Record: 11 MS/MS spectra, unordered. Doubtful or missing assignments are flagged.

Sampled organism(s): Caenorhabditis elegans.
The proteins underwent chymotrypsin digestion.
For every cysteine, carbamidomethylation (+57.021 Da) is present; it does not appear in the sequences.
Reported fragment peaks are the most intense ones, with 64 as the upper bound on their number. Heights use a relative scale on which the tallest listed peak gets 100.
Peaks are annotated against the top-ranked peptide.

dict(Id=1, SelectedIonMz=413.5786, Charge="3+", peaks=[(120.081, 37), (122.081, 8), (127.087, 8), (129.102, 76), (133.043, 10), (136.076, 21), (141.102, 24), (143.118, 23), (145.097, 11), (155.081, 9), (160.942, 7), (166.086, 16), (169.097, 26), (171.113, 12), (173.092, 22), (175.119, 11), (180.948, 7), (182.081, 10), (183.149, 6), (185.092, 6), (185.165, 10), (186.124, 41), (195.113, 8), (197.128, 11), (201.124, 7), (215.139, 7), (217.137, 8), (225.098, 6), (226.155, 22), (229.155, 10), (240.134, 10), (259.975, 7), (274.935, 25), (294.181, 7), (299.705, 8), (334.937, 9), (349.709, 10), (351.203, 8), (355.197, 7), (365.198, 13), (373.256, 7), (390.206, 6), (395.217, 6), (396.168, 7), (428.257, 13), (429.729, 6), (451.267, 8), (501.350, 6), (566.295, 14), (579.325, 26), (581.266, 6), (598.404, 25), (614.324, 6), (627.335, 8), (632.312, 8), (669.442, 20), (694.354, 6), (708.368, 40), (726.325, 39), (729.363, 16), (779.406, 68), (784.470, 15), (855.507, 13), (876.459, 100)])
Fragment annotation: 175.12 y1 +R, 373.26 y3 +VV, 501.35 y4 +K, 598.40 y5 +P, 299.71 y5++, 669.44 y6 +A, 784.47 y7 +D, 855.51 y8 +A, 428.26 y8++, 186.12 a2
Ranked matches:
  NVAVADAPKVVR, confident, 99%

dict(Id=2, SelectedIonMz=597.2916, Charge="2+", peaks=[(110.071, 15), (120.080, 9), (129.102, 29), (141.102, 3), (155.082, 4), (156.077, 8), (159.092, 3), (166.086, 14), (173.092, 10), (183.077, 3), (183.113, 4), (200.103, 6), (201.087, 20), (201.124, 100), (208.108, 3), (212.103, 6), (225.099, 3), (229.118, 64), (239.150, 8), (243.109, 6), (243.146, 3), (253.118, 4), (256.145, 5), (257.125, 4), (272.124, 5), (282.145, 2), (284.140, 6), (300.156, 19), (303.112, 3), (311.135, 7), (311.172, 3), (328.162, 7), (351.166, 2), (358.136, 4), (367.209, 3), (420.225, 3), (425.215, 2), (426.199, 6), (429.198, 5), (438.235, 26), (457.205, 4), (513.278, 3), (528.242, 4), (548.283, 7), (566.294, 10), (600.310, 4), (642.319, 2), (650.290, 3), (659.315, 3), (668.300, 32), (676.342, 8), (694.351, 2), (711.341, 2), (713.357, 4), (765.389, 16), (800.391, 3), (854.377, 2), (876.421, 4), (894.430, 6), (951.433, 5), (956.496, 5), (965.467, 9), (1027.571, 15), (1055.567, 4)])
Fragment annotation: 166.09 y1 +F, 253.12 y2 +S, 438.24 y4 +KG, 566.29 y5 +Q, 694.35 y6 +Q, 765.39 y7 +A, 894.43 y8 +E, 965.47 y9 +A, 229.12 b2 +DL, 300.16 b3 +A, 429.20 b4 +E, 420.23 y4-H2O, 548.28 y5-H2O, 676.34 y6-H2O, 876.42 y8-H2O, 282.15 b3-H2O, 201.12 a2, 173.09 internal AE-CO, 183.08 internal AE-H2O, 200.10 internal AQ, 201.09 internal AE, 257.13 internal QQ, 272.12 internal AEA, 328.16 internal AQQ, 457.21 internal EAQQ, 120.08 immonium F
Ranked matches:
  DLAEAQQKGSF, confident, 99%

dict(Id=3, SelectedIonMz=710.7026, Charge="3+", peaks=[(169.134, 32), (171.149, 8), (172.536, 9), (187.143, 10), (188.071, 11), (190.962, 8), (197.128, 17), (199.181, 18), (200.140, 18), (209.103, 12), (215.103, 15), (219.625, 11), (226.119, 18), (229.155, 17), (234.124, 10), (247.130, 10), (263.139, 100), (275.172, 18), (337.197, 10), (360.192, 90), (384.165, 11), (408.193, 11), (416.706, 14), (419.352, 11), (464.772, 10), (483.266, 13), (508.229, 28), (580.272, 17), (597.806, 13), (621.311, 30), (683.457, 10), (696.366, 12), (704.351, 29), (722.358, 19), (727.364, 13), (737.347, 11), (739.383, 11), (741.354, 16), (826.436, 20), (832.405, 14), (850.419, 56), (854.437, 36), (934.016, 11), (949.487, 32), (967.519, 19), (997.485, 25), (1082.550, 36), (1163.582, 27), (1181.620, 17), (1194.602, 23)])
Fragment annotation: 275.17 y2 +KQ, 483.27 y4 +HA, 741.35 y6 +EE, 854.44 y7 +L, 967.52 y8 +I, 1082.55 y9 +D, 1181.62 y10 +V, 508.23 b5, 621.31 b6 +I, 722.36 b7 +T, 850.42 b8 +Q, 949.49 b9 +V, 1163.58 b11 +VD, 696.37 y12-NH3++, 704.35 b7-H2O, 832.41 b8-H2O, 416.71 b8-H2O++, 200.14 internal AK, 209.10 internal HA, 215.10 internal VD, 337.20 internal HAK
Ranked matches:
  AANHNITQVVDILEEHAKQ, confident, 99%

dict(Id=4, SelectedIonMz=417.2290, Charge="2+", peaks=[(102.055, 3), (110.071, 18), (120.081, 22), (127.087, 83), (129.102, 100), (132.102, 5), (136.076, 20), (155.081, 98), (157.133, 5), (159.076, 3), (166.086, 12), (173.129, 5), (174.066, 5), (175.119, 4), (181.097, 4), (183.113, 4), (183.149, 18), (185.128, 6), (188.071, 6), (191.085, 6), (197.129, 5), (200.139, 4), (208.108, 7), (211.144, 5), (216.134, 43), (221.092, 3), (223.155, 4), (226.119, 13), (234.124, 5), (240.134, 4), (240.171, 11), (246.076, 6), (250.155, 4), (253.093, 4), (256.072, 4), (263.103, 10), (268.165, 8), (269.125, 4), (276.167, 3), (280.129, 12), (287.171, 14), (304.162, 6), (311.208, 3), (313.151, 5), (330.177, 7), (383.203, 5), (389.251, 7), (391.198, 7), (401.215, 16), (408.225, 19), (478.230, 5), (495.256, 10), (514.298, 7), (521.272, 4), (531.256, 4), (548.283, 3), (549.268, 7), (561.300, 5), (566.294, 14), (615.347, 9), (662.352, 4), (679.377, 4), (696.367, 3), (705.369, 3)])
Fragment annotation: 166.09 y1 +F, 280.13 y2 +N, 408.23 y3 +K, 495.26 y4 +S, 566.29 y5 +A, 679.38 y6 +I, 155.08 b2 +GP, 268.17 b3 +I, 263.10 y2-NH3, 391.20 y3-NH3, 478.23 y4-NH3, 548.28 y5-H2O, 549.27 y5-NH3, 662.35 y6-NH3, 250.16 b3-H2O, 127.09 a2, 240.17 a3, 157.13 internal IA-CO, 159.08 internal AS, 183.15 internal PI-CO, 185.13 internal IA, 211.14 internal PI, 216.13 internal SK, 287.17 internal ASK, 330.18 internal SKN, 401.22 internal ASKN, 120.08 immonium F
Ranked matches:
  GPIASKNF, confident, 99%

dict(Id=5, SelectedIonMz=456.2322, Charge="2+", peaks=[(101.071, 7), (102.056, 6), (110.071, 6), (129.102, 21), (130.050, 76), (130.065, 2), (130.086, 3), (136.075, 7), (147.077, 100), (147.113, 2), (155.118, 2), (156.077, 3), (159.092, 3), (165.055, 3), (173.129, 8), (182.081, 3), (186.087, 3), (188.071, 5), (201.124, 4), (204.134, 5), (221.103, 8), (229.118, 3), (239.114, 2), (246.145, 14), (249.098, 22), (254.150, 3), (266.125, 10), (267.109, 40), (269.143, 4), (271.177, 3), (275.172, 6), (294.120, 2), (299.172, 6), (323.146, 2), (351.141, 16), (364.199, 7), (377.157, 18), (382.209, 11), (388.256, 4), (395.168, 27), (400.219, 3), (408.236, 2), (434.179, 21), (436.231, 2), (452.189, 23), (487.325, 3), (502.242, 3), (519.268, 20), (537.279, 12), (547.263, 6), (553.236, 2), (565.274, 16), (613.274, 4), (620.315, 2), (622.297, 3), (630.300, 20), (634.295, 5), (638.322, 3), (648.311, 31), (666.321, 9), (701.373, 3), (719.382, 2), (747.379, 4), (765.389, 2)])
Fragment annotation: 147.08 y1 +Q, 246.15 y2 +V, 267.11 b2 +EH, 395.17 b3 +Q, 452.19 b4 +G, 565.27 b5 +I, 666.32 b6 +T, 765.39 b7 +V, 130.05 y1-NH3, 229.12 y2-NH3, 249.10 b2-H2O, 377.16 b3-H2O, 434.18 b4-H2O, 547.26 b5-H2O, 648.31 b6-H2O, 747.38 b7-H2O, 102.06 a1, 239.11 a2, 537.28 a5, 638.32 a6, 173.13 internal TV-CO, 186.09 internal QG, 201.12 internal TV, 266.13 internal HQ, 299.17 internal QGI, 323.15 internal HQG, 400.22 internal QGIT, 436.23 internal HQGI, 101.07 immonium Q, 110.07 immonium H
Ranked matches:
  EHQGITVQ, confident, 99%

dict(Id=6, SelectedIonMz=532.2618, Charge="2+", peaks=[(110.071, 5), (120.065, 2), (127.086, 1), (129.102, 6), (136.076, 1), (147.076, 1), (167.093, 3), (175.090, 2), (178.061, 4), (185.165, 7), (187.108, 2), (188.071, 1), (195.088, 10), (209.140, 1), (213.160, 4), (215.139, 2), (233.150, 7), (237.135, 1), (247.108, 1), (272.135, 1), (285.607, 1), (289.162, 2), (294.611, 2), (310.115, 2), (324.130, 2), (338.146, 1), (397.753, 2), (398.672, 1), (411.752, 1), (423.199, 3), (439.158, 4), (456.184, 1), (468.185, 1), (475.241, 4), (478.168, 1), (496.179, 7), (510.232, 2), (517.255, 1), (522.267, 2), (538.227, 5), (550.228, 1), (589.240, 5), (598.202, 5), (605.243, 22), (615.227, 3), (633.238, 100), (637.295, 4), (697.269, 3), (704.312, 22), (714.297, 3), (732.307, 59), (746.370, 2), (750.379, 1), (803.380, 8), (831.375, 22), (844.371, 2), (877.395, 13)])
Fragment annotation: 120.07 y1 +T, 233.15 y2 +I, 195.09 b2 +GH, 310.12 b3 +D, 496.18 b5 +GE, 633.24 b6 +H, 732.31 b7 +V, 831.38 b8 +V, 215.14 y2-H2O, 478.17 b5-H2O, 615.23 b6-H2O, 714.30 b7-H2O, 167.09 a2, 468.19 a5, 605.24 a6, 704.31 a7, 803.38 a8, 185.17 internal VI-CO, 209.14 internal HV-CO, 213.16 internal VI, 237.14 internal HV, 324.13 internal GEH, 423.20 internal GEHV, 439.16 internal HDGE, 110.07 immonium H
Ranked matches:
  GHDGEHVVIT, confident, 99%

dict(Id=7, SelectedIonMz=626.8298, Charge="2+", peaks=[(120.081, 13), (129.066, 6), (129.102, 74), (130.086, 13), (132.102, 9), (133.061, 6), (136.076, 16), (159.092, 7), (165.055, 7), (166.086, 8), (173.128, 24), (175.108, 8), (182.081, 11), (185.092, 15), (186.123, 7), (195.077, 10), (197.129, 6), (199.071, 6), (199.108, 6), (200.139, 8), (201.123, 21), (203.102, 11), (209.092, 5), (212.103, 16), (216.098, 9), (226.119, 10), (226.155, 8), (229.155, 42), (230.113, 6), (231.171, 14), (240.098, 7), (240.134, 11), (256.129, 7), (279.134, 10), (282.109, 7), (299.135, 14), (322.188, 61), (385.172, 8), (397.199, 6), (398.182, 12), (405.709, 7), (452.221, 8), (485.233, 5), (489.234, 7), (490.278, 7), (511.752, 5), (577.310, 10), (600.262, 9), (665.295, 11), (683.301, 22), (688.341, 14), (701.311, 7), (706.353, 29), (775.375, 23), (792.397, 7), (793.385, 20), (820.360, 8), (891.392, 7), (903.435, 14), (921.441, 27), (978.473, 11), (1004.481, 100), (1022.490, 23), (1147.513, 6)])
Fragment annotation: 132.10 y1 +L, 231.17 y2 +V, 322.19 b3 +IAH, 490.28 b5 +PA, 577.31 b6 +S, 706.35 b7 +E, 793.39 b8 +S, 397.20 b8++, 921.44 b9 +Q, 1022.49 b10 +T, 511.75 b10++, 688.34 b7-H2O, 775.38 b8-H2O, 903.44 b9-H2O, 452.22 b9-H2O++, 1004.48 b10-H2O, 256.13 internal PAS, 385.17 internal PASE, 600.26 internal PASESQ
Ranked matches:
  IAHPASESQTVL, confident, 99%

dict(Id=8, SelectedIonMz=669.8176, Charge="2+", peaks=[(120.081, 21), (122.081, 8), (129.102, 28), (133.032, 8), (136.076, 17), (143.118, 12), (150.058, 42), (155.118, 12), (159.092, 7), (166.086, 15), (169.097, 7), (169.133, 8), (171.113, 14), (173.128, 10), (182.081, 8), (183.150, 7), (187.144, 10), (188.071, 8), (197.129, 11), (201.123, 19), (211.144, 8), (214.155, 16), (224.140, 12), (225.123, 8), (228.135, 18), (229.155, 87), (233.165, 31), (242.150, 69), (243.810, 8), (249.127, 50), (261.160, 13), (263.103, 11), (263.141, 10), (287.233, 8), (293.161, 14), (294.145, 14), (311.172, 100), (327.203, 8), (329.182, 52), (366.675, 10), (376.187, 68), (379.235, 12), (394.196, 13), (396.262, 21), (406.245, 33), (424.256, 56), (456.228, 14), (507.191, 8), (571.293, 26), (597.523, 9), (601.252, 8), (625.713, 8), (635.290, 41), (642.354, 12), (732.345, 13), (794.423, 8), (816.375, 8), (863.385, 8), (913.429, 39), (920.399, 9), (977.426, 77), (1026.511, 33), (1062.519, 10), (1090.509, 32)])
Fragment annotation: 150.06 y1 +M, 249.13 y2 +V, 635.29 b5, 732.35 b6 +P, 366.68 b6++, 863.39 b7 +M, 920.40 b8 +G, 977.43 b9 +G, 1090.51 b10 +I, 571.29 b5-CH4SO, 913.43 b9-CH4SO, 1026.51 b10-CH4SO, 1062.52 a10, 228.14 internal GGI, 327.20 internal GGIV, 456.23 internal PMGGI, 507.19 internal MLM[Oxidation]D
Ranked matches:
  KMLM[Oxidation]DPMGGIVM, possible, 55%
  KM[Oxidation]LMDPMGGIVM, possible, 45%
These differ only in where the modification sits.

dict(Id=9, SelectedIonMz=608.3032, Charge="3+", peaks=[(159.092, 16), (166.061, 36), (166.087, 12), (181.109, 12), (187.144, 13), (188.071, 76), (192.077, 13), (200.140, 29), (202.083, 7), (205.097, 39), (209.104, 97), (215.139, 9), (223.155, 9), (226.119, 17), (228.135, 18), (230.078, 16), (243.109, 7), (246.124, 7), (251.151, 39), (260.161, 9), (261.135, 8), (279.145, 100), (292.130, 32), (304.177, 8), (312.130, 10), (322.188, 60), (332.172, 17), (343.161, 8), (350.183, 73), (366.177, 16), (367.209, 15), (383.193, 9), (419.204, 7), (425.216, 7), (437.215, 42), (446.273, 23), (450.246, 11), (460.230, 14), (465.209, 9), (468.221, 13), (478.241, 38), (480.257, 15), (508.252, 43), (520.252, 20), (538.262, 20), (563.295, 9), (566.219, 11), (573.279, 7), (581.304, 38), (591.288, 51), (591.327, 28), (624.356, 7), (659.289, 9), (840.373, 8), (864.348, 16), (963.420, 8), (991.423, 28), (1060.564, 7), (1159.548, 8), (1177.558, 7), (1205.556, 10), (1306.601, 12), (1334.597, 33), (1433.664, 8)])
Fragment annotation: 166.09 y1 +F, 226.12 y3++ +RE, 538.26 y4 +S, 251.15 b2 +HI, 425.22 b4 +SS, 520.25 y4-H2O, 223.16 a2
Ranked matches:
  HISSKRSADNTSSREF as its M+1 isotope, likely, 80%
  something unlisted, unlikely, 20%

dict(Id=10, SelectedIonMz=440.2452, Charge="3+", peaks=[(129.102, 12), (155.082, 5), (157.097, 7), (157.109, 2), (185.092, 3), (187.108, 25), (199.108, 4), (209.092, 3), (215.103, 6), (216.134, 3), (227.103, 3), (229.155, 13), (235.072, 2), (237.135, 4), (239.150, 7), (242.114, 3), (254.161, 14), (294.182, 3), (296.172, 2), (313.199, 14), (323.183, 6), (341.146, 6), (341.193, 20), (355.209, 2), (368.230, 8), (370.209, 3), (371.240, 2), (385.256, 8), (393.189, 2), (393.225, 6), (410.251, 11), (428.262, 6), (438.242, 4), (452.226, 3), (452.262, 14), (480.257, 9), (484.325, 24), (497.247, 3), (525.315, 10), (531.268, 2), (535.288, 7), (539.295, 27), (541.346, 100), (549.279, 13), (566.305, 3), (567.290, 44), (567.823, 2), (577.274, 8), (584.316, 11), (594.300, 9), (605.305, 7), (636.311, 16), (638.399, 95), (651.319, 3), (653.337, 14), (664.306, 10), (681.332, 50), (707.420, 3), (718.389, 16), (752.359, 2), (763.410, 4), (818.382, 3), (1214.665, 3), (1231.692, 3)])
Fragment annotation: 229.16 y2 +PL, 385.26 y3 +R, 484.33 y4 +V, 541.35 y5 +G, 638.40 y6 +P, 567.82 y10++, 1231.69 y11 +P, 185.09 b2 +SP, 341.19 b3 +R, 438.24 b4 +P, 567.29 b5 +E, 681.33 b6 +N, 368.23 y3-NH3, 1214.67 y11-NH3, 323.18 b3-H2O, 549.28 b5-H2O, 664.31 b6-NH3, 818.38 b8-NH3, 157.10 a2, 313.20 a3, 410.25 a4, 539.30 a5, 653.34 a6, 155.08 internal PG, 199.11 internal PE-CO, 209.09 internal PE-H2O, 227.10 internal PE, 254.16 internal PR, 341.15 internal PEN, 480.26 internal PRPE, 497.25 internal RPEN, 594.30 internal PRPEN
Ranked matches:
  SPRPENPGVRPL, confident, 99%

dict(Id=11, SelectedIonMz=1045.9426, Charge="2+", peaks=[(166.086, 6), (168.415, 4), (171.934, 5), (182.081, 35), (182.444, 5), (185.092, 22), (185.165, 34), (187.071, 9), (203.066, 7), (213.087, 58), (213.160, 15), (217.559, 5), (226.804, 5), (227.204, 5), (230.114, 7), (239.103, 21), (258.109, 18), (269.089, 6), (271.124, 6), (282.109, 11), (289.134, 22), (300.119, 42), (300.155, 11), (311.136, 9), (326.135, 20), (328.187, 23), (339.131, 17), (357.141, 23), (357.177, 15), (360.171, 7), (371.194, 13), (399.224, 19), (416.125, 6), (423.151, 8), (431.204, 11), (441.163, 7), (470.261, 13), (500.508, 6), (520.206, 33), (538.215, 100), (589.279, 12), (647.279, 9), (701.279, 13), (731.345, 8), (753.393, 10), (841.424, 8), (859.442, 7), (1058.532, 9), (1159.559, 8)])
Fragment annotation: 182.08 y1 +Y, 239.10 y2 +G, 326.14 y3 +S, 441.16 y4 +D, 538.22 y5 +P, 701.28 y6 +Y, 213.16 b2 +VI, 328.19 b3 +D, 399.22 b4 +A, 470.26 b5 +A, 859.44 b8 +CKT, 1058.53 b10 +QA, 423.15 y4-H2O, 520.21 y5-H2O, 841.42 b8-H2O, 185.17 a2, 185.09 internal PD-CO, 187.07 internal DA, 203.07 internal DS, 213.09 internal PD, 230.11 internal TQ, 258.11 internal DAA, 282.11 internal PDS-H2O, 289.13 internal CK, 300.12 internal PDS, 300.16 internal IDA, 357.14 internal PDSG, 360.17 internal ACK, 371.19 internal IDAA, 431.20 internal AACK
Ranked matches:
  VIDAACKTQACN[Deamidated]GYPDSGY, probable, 90%